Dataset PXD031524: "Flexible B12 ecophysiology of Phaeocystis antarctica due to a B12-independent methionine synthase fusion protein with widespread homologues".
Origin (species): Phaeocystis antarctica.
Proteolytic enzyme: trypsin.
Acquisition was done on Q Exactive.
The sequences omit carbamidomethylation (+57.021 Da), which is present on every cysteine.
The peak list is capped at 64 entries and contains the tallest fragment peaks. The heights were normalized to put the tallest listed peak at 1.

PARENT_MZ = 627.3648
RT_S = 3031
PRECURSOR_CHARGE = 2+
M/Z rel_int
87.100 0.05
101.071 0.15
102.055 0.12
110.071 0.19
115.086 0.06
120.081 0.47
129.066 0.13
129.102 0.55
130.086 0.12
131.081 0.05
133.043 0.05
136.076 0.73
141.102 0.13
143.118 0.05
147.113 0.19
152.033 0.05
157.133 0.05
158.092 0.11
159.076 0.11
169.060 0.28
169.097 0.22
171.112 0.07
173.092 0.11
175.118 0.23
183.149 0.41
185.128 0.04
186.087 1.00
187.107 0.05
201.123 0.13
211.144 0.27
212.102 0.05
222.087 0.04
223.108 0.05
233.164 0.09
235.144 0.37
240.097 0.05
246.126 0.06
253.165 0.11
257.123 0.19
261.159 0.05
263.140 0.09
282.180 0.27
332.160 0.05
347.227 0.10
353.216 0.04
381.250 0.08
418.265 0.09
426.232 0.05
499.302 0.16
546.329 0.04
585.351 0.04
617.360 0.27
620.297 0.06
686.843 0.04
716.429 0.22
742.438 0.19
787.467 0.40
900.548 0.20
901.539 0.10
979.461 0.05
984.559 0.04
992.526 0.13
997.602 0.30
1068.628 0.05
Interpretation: GQAPLAVAQASLK (99%)
Modified residues: none | Calculated mass: 1252.7139 Da | Matched intensity: 46% | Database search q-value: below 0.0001 | Protein match: Glutamine synthetase C-terminal domain-containing protein (PANT1444_LOCUS18541, A0A7S0HZD1) | Protein positions: 3-15 | Protein's organism: Phaeocystis antarctica
Annotation: 147.113 -> y1, 347.227 -> y3, 418.265 -> y4, 617.360 -> y6, 716.429 -> y7, 787.467 -> y8, 900.548 -> y9, 997.602 -> y10, 499.302 -> y10++, 186.087 -> b2, 257.123 -> b3, 129.102 -> y1-H2O, 130.086 -> y1-NH3, 169.060 -> b2-NH3, 240.097 -> b3-NH3, 158.092 -> a2, 282.180 -> int APL, 353.216 -> int APLA, 381.250 -> int PLAV, 101.071 -> Imm-Q